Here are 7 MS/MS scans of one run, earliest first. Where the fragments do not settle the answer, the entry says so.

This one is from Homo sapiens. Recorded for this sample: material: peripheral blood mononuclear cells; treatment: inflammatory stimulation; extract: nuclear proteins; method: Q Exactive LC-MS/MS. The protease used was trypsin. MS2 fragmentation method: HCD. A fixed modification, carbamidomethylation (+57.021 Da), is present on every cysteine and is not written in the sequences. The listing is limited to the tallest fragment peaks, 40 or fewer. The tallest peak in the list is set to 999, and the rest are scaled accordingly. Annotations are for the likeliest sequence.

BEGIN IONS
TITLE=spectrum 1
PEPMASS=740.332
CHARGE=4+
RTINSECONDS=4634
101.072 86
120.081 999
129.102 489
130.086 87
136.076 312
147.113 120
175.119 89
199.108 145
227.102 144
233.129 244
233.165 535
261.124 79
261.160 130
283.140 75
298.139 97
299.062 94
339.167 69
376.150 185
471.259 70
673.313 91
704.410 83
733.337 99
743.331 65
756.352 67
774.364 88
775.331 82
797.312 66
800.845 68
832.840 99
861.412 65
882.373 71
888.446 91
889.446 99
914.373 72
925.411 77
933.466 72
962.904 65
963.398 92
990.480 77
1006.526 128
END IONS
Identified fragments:
m/z 120.08: imm. F
m/z 129.10: y1-H2O
m/z 130.09: y1-NH3
m/z 136.08: imm. Y
m/z 147.11: y1
m/z 199.11: internal-TP
m/z 233.17: a2
m/z 261.12: y2-NH3
m/z 261.16: b2
m/z 376.15: internal-PYD
m/z 743.33: y13-CH4SO++
m/z 775.33: y13++
m/z 797.31: y6
m/z 800.85: y14-CH4SO++
m/z 832.84: y14++
m/z 861.41: y7-CH4SO
m/z 882.37: y15-CH4SO++
m/z 914.37: y15++
m/z 925.41: y7
m/z 933.47: b9
m/z 962.90: y16++
m/z 963.40: y16++ isotope
Sequences that fit:
1. FLGDKGLSDTPYDSSASYEKENEM(ox)MK - 45%
2. FLGDKGLSDTPYDSSASYEKENEMM(ox)K - 45%
Localization is not certain.

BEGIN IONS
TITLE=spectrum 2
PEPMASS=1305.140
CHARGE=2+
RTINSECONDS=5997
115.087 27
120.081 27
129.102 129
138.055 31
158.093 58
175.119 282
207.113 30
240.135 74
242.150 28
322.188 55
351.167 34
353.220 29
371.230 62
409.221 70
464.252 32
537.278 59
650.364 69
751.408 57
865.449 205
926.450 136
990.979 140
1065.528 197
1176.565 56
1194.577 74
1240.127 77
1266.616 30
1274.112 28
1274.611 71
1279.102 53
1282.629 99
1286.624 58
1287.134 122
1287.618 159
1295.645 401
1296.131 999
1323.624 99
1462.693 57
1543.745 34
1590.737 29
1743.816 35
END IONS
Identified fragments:
m/z 120.08: imm. F
m/z 158.09: y1-NH3
m/z 175.12: y1
m/z 240.14: b2-H2O
m/z 242.15: internal-LQ
m/z 322.19: y2
m/z 353.22: b3-H2O
m/z 371.23: b3
m/z 409.22: y3
m/z 537.28: y4
m/z 650.36: y5
m/z 751.41: y6
m/z 865.45: y7
m/z 926.45: y15++
m/z 990.98: y16++
m/z 1065.53: y9
m/z 1176.57: y10-H2O
m/z 1194.58: y10
m/z 1240.13: y20++
m/z 1295.65: precursor-H2O++
m/z 1296.13: precursor-NH3++
m/z 1323.62: y11
m/z 1462.69: y12-NH3
m/z 1543.75: b12
m/z 1590.74: y13-NH3
m/z 1743.82: b14
Sequences that fit:
1. EKLQEEMLQREEAENTLQSFR selected as M+1 - 90%
Bonds covered: 14 of 20

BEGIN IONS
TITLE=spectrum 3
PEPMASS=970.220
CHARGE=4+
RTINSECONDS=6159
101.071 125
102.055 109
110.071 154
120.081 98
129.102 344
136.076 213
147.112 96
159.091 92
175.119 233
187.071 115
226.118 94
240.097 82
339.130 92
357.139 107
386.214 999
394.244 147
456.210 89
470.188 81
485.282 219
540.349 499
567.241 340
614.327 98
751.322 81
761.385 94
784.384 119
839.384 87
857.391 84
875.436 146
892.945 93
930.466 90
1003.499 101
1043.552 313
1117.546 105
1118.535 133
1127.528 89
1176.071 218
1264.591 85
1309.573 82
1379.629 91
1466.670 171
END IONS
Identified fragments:
m/z 101.07: imm. Q
m/z 102.06: imm. E
m/z 129.10: a2
m/z 136.08: imm. Y
m/z 147.11: y1
m/z 159.09: imm. W
m/z 394.24: internal-PPAK
m/z 456.21: internal-KDPD
m/z 470.19: internal-PQED
m/z 540.35: y5
m/z 567.24: internal-PPQED
m/z 784.38: y20+++
m/z 839.38: b9-H2O
m/z 857.39: b9
m/z 892.95: y15++
m/z 1043.55: y9
m/z 1118.54: y19-H2O++
m/z 1127.53: y19++
m/z 1176.07: y20++
Sequences that fit:
1. VGANGEVETLEQGELPPQEDPSWQKDPDYQPPAKK selected as M+1 - 60%
2. anything else - 40%

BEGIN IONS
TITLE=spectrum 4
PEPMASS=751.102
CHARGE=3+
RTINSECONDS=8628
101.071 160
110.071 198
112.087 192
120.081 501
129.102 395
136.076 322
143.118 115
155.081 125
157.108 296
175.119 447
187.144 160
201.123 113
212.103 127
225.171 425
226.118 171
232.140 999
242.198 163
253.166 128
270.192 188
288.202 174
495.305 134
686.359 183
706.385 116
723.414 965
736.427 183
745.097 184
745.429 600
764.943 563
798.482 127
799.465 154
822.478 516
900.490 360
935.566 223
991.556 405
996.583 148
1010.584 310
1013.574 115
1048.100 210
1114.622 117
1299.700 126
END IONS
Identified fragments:
m/z 101.07: imm. Q
m/z 112.09: imm. R-NH3
m/z 155.08: internal-PG
m/z 157.11: y1-H2O
m/z 175.12: y1
m/z 201.12: internal-IS
m/z 226.12: internal-PGA
m/z 232.14: y2
m/z 242.20: a2
m/z 253.17: b2-NH3
m/z 270.19: b2
m/z 495.31: b5
m/z 686.36: y6-NH3
m/z 706.39: b7-NH3
m/z 723.41: b7
m/z 745.10: precursor-H2O+++
m/z 745.43: precursor-NH3+++
m/z 764.94: y14++
m/z 822.48: b8
m/z 900.49: y8-NH3
m/z 935.57: b9
m/z 991.56: y19++
m/z 1010.58: b19++
m/z 1013.57: y9-NH3
m/z 1048.10: y20++
m/z 1114.62: y10-NH3
m/z 1299.70: y12-NH3
Sequences that fit:
1. RLPGAIDVIGQTITISRVEGR - 90%
Bonds covered: 8 of 20

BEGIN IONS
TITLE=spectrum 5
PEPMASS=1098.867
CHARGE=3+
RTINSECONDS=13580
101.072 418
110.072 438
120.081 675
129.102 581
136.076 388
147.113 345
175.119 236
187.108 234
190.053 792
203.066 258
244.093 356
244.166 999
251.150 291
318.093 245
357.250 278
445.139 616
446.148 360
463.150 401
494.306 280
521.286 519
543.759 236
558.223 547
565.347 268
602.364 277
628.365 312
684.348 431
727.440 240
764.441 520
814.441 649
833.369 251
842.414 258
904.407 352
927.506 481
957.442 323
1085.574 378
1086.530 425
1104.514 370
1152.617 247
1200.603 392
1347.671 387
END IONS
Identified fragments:
m/z 101.07: imm. Q
m/z 110.07: imm. H
m/z 120.08: imm. F
m/z 129.10: y1-H2O
m/z 136.08: imm. Y
m/z 147.11: y1
m/z 187.11: internal-SV
m/z 190.05: b1
m/z 203.07: internal-SD
m/z 244.09: internal-DQ
m/z 244.17: y2
m/z 251.15: internal-HL
m/z 318.09: internal-SDD
m/z 357.25: y3
m/z 445.14: b4-H2O
m/z 446.15: internal-SDDQ
m/z 463.15: b4
m/z 494.31: y4
m/z 543.76: b10-H2O++
m/z 558.22: b5-H2O
m/z 565.35: y5
m/z 764.44: y8
m/z 833.37: b7
m/z 904.41: b8
m/z 927.51: y9
m/z 1085.57: y11
m/z 1200.60: y12
m/z 1347.67: y13
Sequences that fit:
1. (ac)-M(ox)DGTIKEALSVVSDDQSLFDSAYGAAAHLPK - 99%
Bonds covered: 14 of 30

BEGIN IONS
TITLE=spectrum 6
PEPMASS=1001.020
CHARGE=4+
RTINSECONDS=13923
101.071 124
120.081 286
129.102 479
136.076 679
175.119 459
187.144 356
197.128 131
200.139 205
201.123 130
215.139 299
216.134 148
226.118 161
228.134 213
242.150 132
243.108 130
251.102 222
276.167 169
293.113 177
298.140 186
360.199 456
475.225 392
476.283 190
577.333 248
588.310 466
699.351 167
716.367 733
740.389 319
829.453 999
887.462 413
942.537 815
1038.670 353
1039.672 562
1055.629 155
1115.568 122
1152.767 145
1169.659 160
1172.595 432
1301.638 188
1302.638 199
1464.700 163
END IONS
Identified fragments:
m/z 101.07: imm. Q
m/z 136.08: imm. Y
m/z 175.12: y1
m/z 187.14: internal-TI-CO
m/z 197.13: internal-TI-H2O
m/z 200.14: internal-LN-CO
m/z 215.14: internal-TI
m/z 216.13: internal-SK
m/z 228.13: internal-LN
m/z 242.15: internal-QI
m/z 251.10: a2
m/z 360.20: y3
m/z 475.23: y4
m/z 588.31: y5
m/z 716.37: y6
m/z 829.45: y7
m/z 942.54: y8
m/z 1055.63: y9
m/z 1169.66: y10
Sequences that fit:
1. DYSKYYKTIDDLKN(deam)QILNLTTDNANILLQIDNAR - 25%
2. DYSKYYKTIDDLKNQILN(deam)LTTDNANILLQIDNAR - 20%
3. DYSKYYKTIDDLKNQILNLTTDN(deam)ANILLQIDNAR - 15%
4. DYSKYYKTIDDLKNQ(deam)ILNLTTDNANILLQIDNAR - 15%
5. anything else - 25%
Localization is not certain.

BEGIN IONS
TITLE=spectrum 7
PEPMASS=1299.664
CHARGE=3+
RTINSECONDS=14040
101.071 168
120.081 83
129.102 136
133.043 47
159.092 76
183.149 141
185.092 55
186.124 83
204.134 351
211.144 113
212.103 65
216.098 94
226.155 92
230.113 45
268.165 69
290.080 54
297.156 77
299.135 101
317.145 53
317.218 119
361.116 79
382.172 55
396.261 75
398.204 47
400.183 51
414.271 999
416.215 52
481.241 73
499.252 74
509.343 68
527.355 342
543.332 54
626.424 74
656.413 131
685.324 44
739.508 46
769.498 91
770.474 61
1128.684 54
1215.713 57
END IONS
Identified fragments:
m/z 101.07: imm. Q
m/z 120.08: imm. F
m/z 129.10: y1-H2O
m/z 133.04: imm. C(cam)
m/z 159.09: imm. W
m/z 183.15: internal-LP-CO
m/z 186.12: y2-H2O
m/z 204.13: y2
m/z 211.14: internal-LP
m/z 212.10: internal-NP
m/z 216.10: internal-SQ
m/z 226.16: internal-PK
m/z 230.11: internal-QT
m/z 268.17: internal-PLG
m/z 290.08: internal-CE
m/z 297.16: b3-H2O
m/z 299.14: internal-SQT-H2O
m/z 317.15: internal-SQT
m/z 317.22: y3
m/z 361.12: internal-CEA
m/z 396.26: y4-H2O
m/z 398.20: b4-H2O
m/z 414.27: y4
m/z 416.22: b4
m/z 499.25: b5-H2O
m/z 527.36: y5
m/z 543.33: internal-PKFVA
m/z 626.42: y6
m/z 656.41: internal-PKFVAL
m/z 739.51: y7
m/z 1128.68: y12
m/z 1215.71: y13
Sequences that fit:
1. VSQTTWDSGFCAVNPKFVALICEASGGGAFLVLPLGK - 90%
Bonds covered: 9 of 36